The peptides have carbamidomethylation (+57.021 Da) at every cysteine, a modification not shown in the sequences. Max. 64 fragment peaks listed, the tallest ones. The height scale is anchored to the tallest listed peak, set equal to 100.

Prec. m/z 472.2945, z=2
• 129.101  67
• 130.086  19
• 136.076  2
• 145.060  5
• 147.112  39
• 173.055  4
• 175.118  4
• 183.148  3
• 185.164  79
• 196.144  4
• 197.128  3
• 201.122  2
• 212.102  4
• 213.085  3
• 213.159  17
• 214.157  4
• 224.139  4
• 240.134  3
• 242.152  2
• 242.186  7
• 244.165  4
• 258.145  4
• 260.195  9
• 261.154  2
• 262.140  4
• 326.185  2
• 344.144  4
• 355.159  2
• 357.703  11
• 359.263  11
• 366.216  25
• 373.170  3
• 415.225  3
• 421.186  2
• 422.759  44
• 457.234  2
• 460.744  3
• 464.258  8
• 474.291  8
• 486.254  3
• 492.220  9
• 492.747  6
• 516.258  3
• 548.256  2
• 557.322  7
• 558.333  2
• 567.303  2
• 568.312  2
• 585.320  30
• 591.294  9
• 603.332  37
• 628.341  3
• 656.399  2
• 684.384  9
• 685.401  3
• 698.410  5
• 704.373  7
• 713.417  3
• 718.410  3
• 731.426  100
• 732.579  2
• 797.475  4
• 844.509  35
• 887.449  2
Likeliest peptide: VLKEDVLK (0.99)
Mods: none
Chemical formula: C43H78N10O13
Precursor error: -0.6 ppm
Intensity explained: 80%
Backbone bonds with an ion: 7 of 7
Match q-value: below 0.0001
Protein: Lipoamide acyltransferase component of branched-chain alpha-keto acid dehydrogenase complex, mitochondrial (dbt-1, Q23571)
Taxon: Caenorhabditis elegans
Interpreted peaks:
y1-H2O	129.10
y1-NH3	130.09
y1	147.11
a2	185.16
b2	213.16
int. KE-H2O	240.13
y2-H2O	242.19
int. KE	258.15
y2	260.20
int. EDV	344.14
int. KED-H2O	355.16
y6-NH3 2+	357.70
y3	359.26
y6 2+	366.22
int. KED	373.17
y7 2+	422.76
y4	474.29
int. LKED	486.25
b5	585.32
y5	603.33
b6	684.38
y6-H2O	713.42
y6	731.43
b7	797.48
y7	844.51

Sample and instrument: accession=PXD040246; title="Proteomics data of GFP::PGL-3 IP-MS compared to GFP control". Source species: Caenorhabditis elegans. Sample conditions: material: embryos; treatment: heat stress (26 °C); extract: GFP-Trap immunoprecipitation. Digested with trypsin. Fragmentation was carried out by HCD, with Orbitrap Exploris 480 as the instrument.